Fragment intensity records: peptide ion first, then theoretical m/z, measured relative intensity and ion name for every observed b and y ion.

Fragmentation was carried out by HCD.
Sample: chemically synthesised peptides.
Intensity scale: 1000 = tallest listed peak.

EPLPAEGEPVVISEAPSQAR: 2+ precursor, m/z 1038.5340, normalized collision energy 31
175.119; 40 <y1+>
227.103; 90 <b2+>
246.156; 30 <y2+>
340.187; 40 <b3+>
374.215; 20 <y3+>
437.239; 20 <b4+>
461.247; 10 <y4+>
508.277; 30 <b5+>
558.299; 290 <y5+>
627.346; 30 <y12++>
629.337; 260 <y6+>
637.319; 30 <b6+>
694.341; 30 <b7+>
758.379; 80 <y7+>
823.383; 50 <b8+>
845.411; 380 <y8+>
868.944; 160 <y17++>
925.486; 20 <y18++>
958.495; 310 <y9+>
1057.564; 190 <y10+>
1156.632; 50 <y11+>
1253.685; 1000 <y12+>
1382.727; 60 <y13+>
1439.749; 270 <y14+>
1568.792; 90 <y15+>
1639.829; 40 <y16+>
1736.881; 150 <y17+>
1849.965; 20 <y18+>

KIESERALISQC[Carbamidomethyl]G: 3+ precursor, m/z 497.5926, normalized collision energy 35
236.070; 1000 <y2+>
242.186; 96 <b2+>
364.129; 21 <y3+>
371.229; 53 <b3+>
372.206; 21 <b6++>
407.725; 106 <b7++>
458.261; 11 <b4+>
464.267; 915 <b8++>
520.809; 766 <b9++>
564.325; 521 <b10++>
587.304; 11 <b5+>
628.354; 266 <b11++>
743.405; 21 <b6+>
814.442; 43 <b7+>
927.526; 213 <b8+>
1040.610; 85 <b9+>
1127.642; 128 <b10+>

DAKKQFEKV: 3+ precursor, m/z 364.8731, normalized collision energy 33
118.086; 507 <y1+>
187.071; 260 <b2+>
246.181; 1000 <y2+>
261.650; 55 <y4++>
286.164; 55 <b5++>
315.166; 82 <b3+>
375.224; 274 <y3+>
389.727; 110 <y6++>
424.219; 82 <b7++>
443.261; 110 <b4+>
453.774; 411 <y7++>
488.267; 82 <b8++>
489.293; 110 <y8++>
522.292; 370 <y4+>
571.320; 137 <b5+>
650.351; 137 <y5+>
718.388; 55 <b6+>
778.446; 329 <y6+>
847.431; 68 <b7+>

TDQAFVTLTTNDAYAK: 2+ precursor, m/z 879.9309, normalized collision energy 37
147.113; 210 <y1+>
217.082; 500 <b2+>
218.150; 350 <y2+>
345.140; 1000 <b3+>
381.213; 440 <y3+>
416.178; 720 <b4+>
452.250; 480 <y4+>
563.246; 170 <b5+>
567.277; 230 <y5+>
662.314; 40 <b6+>
681.320; 270 <y6+>
763.362; 20 <b7+>
782.368; 240 <y7+>
883.416; 320 <y8+>
996.500; 160 <y9+>
1097.547; 310 <y10+>
1196.616; 160 <y11+>
1343.684; 50 <y12+>
1414.721; 30 <y13+>

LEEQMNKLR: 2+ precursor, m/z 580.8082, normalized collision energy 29
175.119; 230 <y1+>
243.134; 570 <b2+>
288.203; 130 <y2+>
331.194; 10 <y5++>
372.177; 120 <b3+>
395.224; 110 <y6++>
416.298; 80 <y3+>
459.745; 750 <y7++>
500.235; 60 <b4+>
524.266; 650 <y8++>
530.341; 270 <y4+>
661.381; 440 <y5+>
789.440; 470 <y6+>
873.413; 20 <b7+>
918.483; 1000 <y7+>
986.498; 80 <b8+>
1047.525; 170 <y8+>

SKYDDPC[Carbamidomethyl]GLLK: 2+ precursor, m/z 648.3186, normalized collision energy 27
147.113; 160 <y1+>
216.134; 910 <b2+>
260.197; 140 <y2+>
373.281; 20 <y3+>
379.198; 230 <b3+>
430.302; 60 <y4+>
462.182; 10 <b8++>
494.225; 160 <b4+>
518.724; 20 <b9++>
540.755; 20 <y9++>
575.266; 10 <b10++>
590.333; 30 <y5+>
604.803; 190 <y10++>
609.251; 470 <b5+>
687.386; 1000 <y6+>
802.413; 190 <y7+>
866.335; 20 <b7+>
917.440; 310 <y8+>
923.356; 20 <b8+>
1036.440; 90 <b9+>
1080.503; 840 <y9+>
1149.525; 70 <b10+>

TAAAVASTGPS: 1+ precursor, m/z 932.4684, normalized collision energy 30
173.092; 70 <b2+>
203.103; 600 <y2+>
244.129; 340 <b3+>
260.124; 400 <y3+>
315.166; 1000 <b4+>
361.172; 260 <y4+>
414.235; 790 <b5+>
448.204; 270 <y5+>
485.272; 400 <b6+>
519.241; 360 <y6+>
572.304; 140 <b7+>
618.309; 110 <y7+>
673.352; 40 <b8+>
689.346; 30 <y8+>
730.373; 70 <b9+>
760.384; 20 <y9+>

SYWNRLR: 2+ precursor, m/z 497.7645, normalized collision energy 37
175.119; 1000 <y1+>
251.103; 208 <b2+>
279.677; 28 <y4++>
288.203; 222 <y2+>
372.717; 250 <y5++>
437.182; 14 <b3+>
444.304; 42 <y3+>
454.248; 181 <y6++>
558.347; 139 <y4+>
707.326; 333 <b5+>
744.426; 181 <y5+>
820.410; 56 <b6+>

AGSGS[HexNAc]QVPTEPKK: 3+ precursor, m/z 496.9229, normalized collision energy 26
129.066; 100 <b2+>
147.113; 50 <y1+>
216.098; 60 <b3+>
273.119; 40 <b4+>
350.205; 30 <y6++>
372.261; 320 <y3+>
501.303; 10 <y4+>
602.351; 20 <y5+>
608.825; 30 <y9++>
637.335; 10 <y10++>
680.851; 50 <y11++>
699.404; 1000 <y6+>
709.362; 60 <y12++>
798.472; 170 <y7+>
926.531; 90 <y8+>